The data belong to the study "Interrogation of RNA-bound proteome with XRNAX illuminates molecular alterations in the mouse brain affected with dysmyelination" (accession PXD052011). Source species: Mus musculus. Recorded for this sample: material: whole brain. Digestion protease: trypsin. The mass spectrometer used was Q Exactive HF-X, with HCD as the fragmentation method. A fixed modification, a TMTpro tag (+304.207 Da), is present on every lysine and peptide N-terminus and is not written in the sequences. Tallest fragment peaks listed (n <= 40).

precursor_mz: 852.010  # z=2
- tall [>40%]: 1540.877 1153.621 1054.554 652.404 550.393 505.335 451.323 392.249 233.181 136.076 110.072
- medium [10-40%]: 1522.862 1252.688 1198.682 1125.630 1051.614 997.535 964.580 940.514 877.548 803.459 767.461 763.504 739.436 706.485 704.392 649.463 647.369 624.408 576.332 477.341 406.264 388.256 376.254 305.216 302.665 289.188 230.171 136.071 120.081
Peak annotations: 451.323 (y1 +K) | 550.393 (y2 +V) | 649.463 (y3 +V) | 706.485 (y4 +G) | 763.504 (y5 +G) | 877.548 (y6 +N) | 964.580 (y7 +S) | 1051.614 (y8 +S) | 1198.682 (y9 +F) | 392.249 (b1 +S) | 505.335 (b2 +L) | 652.404 (b3 +F) | 739.436 (b4 +S) | 940.514 (b6 +SN) | 997.535 (b7 +G) | 1054.554 (b8 +G) | 1153.621 (b9 +V) | 1252.688 (b10 +V) | 477.341 (a2) | 624.408 (a3) | 1125.630 (a9) | 120.081 (imm(F)) | 305.216 (intact tag)
Ranked matches: {"SLFSSNGGVVK": 0.99}
PTMs: only the fixed ones | Monoisotopic mass: 1701.9911 Da | Explained intensity: 61% | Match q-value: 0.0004 | Protein match: Polypyrimidine tract-binding protein 1 (Ptbp1, P17225) | Organism: Mus musculus